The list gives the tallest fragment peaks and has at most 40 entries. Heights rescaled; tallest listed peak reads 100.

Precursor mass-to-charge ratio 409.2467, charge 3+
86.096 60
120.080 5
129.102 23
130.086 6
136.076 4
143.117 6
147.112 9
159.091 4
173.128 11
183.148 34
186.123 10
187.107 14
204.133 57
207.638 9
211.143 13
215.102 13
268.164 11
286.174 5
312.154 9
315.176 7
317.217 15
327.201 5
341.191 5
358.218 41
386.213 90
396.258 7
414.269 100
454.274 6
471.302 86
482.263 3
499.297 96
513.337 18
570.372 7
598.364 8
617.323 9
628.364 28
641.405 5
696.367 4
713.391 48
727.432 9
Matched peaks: 147.112 is y1 +K, 204.133 is y2 +G, 317.217 is y3 +I, 414.269 is y4 +P, 207.638 is y4^2, 513.337 is y5 +V, 628.364 is y6 +D, 727.432 is y7 +V, 315.176 is b3 +RTG, 386.213 is b4 +A, 499.297 is b5 +I, 598.364 is b6 +V, 713.391 is b7 +D, 129.102 is y1-H2O, 130.086 is y1-NH3, 186.123 is y2-H2O, 187.107 is y2-NH3, 396.258 is y4-H2O, 696.367 is b7-NH3, 358.218 is a4, 471.302 is a5, 570.372 is a6, 183.148 is int(PI-CO), 211.143 is int(PI), 215.102 is int(VD), 268.164 is int(PIG), 312.154 is int(DVP), 86.096 is imm L/I
Peptide: RTGAIVDVPIGK, almost certain
Chemical formula: C54H96N16O16
Mass error: -0.6 ppm
Bonds covered: 9 of 11
Observed mass: 1224.718 Da
Order not fixed by the main ion series: R1-G3

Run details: Sample origin: Mytilus edulis. Protease for the digest: trypsin. What were the spectra measured on? Q Exactive.